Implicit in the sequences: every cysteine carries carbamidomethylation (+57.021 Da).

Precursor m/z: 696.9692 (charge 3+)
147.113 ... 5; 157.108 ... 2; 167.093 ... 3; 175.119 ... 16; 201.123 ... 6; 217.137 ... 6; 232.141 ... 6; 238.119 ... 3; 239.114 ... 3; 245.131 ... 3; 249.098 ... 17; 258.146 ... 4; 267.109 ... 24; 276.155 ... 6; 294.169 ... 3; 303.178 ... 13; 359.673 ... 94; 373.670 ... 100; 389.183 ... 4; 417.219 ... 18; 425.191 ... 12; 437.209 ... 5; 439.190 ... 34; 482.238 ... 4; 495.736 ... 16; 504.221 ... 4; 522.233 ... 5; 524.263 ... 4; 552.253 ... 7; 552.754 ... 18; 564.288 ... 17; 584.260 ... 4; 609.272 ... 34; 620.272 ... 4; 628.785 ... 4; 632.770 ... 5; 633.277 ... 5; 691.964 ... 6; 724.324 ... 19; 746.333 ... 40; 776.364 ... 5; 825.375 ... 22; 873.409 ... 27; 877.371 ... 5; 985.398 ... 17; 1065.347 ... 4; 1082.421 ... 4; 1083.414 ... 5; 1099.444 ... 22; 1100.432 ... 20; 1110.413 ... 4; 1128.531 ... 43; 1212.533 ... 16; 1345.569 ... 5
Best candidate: RHEEGHMLNCTCFGQGR, probability 99%
Mods: only the fixed ones | Molecular formula: C83H129N31O27S3 | Theoretical neutral mass: 2087.8836 Da | Precursor mass error: +1.0 ppm | Matched intensity: 62% | Backbone bonds with an ion: 13 of 16 | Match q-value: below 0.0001 | Protein: Fibronectin (Fn1, P11276) | Residues: 534-550 | Order taken from the database: R1-H2, G14-Q15
Labelled peaks: 373.670 -> b6^2+, 746.333 -> b6, 439.190 -> b7^2+, 609.272 -> b5, 267.109 -> int HE, 825.375 -> y7, 1099.444 -> y9, 724.324 -> y6, 417.219 -> y4, 552.754 -> b9^2+, 249.098 -> int HE-H2O, 564.288 -> y5, 985.398 -> y8, 495.736 -> b8^2+, 1212.533 -> y10, 175.119 -> y1, 552.253 -> b4, 276.155 -> b2-H2O, 232.141 -> y2, 217.137 -> int ML-CO, 877.371 -> b7, 633.277 -> b10^2+ iso1, 632.770 -> b10^2+, 1082.421 -> y9-NH3, 294.169 -> b2, 245.131 -> int ML, 239.114 -> int HE-CO, 157.108 -> y1-H2O

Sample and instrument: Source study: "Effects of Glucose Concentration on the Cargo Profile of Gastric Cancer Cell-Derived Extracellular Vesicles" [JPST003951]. Taxonomy: Mus musculus. The sample: strain: GAN-KP gastric cancer cells; material: extracellular vesicles from conditioned medium. The proteins had been digested by trypsin. For these measurements the instrument was Q Exactive.